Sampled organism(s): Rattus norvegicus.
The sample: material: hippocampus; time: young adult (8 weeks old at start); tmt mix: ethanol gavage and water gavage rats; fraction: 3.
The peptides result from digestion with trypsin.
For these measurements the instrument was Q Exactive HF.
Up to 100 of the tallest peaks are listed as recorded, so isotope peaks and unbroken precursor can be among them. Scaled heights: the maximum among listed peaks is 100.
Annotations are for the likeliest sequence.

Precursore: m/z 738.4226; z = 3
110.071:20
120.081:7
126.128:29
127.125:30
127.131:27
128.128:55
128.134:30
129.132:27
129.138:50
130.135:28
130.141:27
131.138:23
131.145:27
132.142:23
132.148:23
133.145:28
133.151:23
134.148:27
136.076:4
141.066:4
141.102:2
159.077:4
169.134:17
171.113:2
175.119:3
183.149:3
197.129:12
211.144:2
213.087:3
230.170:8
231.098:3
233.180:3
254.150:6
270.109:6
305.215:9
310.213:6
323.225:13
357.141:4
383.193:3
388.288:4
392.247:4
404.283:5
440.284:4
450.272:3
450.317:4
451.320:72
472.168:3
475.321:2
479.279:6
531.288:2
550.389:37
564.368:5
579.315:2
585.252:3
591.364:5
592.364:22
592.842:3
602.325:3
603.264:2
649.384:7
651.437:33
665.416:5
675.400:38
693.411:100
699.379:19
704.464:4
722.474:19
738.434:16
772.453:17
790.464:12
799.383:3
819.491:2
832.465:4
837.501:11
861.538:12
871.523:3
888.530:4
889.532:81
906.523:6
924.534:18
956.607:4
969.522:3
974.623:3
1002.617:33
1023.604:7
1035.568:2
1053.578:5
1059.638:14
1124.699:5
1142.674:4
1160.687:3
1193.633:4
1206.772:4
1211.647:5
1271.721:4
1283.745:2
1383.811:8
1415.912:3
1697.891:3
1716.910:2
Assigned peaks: 451.320 (y1), 550.389 (y2), 651.437 (y3), 722.474 (y4), 837.501 (y5), 924.534 (y6), 1053.578 (y7), 1211.647 (y9), 392.247 (b1), 479.279 (b2), 592.364 (b3), 693.411 (b4), 790.464 (b5), 889.532 (b6), 1002.617 (b7), 1059.638 (b8), 1160.687 (b9), 704.464 (y4-H2O), 819.491 (y5-H2O), 906.523 (y6-H2O), 1035.568 (y7-H2O), 1193.633 (y9-H2O), 675.400 (b4-H2O), 772.453 (b5-H2O), 871.523 (b6-H2O), 1142.674 (b9-H2O), 1271.721 (b10-H2O), 564.368 (a3), 665.416 (a4), 861.538 (a6), 974.623 (a7), 141.066 (int(GT-H2O)), 159.077 (int(GT)), 169.134 (int(PV-CO)), 171.113 (int(LG)), 197.129 (int(PV)), 213.087 (int(TE-H2O)), 231.098 (int(TE)), 310.213 (int(PVL)), 305.215 (tag ion), 126.128 (reporter ion), 127.125 (reporter ion), 127.131 (reporter ion), 128.128 (reporter ion), 128.134 (reporter ion), 129.132 (reporter ion), 129.138 (reporter ion), 130.135 (reporter ion), 130.141 (reporter ion), 131.138 (reporter ion), 131.145 (reporter ion), 132.142 (reporter ion), 132.148 (reporter ion), 133.145 (reporter ion), 133.151 (reporter ion), 134.148 (reporter ion)
Ranked matches:
1. [TMTpro]-SSLTPVLGTESDATVK[TMTpro]: 99%
PTMs: a TMTpro tag on the N-terminus and a TMTpro tag on K16 | Calculated mass: 2212.2448 Da | Precursor error: +0.5 ppm | Share of listed intensity explained: 83% | Bond coverage: 15 of 15 | Observed mass: 2212.246 Da | Residues the ladder does not order: none